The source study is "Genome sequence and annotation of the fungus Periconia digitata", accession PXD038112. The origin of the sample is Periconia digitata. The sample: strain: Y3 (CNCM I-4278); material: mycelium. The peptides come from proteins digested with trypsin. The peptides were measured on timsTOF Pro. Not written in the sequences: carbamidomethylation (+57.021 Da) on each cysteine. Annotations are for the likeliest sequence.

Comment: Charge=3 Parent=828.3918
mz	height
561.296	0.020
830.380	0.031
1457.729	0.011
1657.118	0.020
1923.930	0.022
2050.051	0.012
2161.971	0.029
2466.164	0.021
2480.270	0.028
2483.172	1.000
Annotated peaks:
1457.729,b13
2161.971,b21
2483.172,p
Interpretation: SSEEKPVFLVFHGGSGSSVDDFR (about even)